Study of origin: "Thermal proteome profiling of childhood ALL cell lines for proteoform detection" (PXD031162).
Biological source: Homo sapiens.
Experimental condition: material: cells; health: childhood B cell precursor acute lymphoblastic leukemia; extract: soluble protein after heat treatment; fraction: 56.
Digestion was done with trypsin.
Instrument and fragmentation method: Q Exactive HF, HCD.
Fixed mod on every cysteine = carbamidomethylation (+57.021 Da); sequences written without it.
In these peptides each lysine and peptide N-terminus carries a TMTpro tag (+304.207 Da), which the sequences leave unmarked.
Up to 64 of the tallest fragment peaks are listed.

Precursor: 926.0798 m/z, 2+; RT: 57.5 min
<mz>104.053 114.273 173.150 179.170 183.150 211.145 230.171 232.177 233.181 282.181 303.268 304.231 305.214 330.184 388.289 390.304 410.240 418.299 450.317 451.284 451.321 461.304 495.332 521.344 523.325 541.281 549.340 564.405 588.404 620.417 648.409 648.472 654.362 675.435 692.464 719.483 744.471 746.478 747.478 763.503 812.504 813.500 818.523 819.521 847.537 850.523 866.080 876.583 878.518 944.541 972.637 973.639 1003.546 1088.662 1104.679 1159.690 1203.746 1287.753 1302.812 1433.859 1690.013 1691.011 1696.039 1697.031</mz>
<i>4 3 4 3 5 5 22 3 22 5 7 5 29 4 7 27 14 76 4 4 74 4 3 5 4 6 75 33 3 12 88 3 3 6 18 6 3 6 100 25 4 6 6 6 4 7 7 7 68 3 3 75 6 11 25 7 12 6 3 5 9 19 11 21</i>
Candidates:
1. LMVVMPLAQIK, confident
Mods: only the fixed ones; Chemical formula: C73[13C]14H153N15[15N]4O19S2; Calculated monoisotopic mass: 1850.1383 Da; Bonds covered: 10 of 10; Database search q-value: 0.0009; Species: Homo sapiens; Peptide ends: one end was not made by the enzyme; Order taken from the database: none
Peaks accounted for: imm. M (104.053), int(PL-CO) (183.150), int(PL) (211.145), int(PLA) (282.181), whole tag (305.214), int(MVV) (330.184), a1 (390.304), int(PLAQ) (410.240), b1 (418.299), y1 (451.321), a2 (521.344), int(PLAQI) (523.325), b2 (549.340), y2 (564.405), a3 (620.417), b3 (648.409), y3-NH3 (675.435), y3 (692.464), a4 (719.483), y4-NH3 (746.478), b4 (747.478), y4 (763.503), a5 (850.523), y5 (876.583), b5 (878.518), y6 (973.639), b7 (1088.662), y7 (1104.679), b8 (1159.690), y8 (1203.746), b9 (1287.753), y9 (1302.812), y10 (1433.859)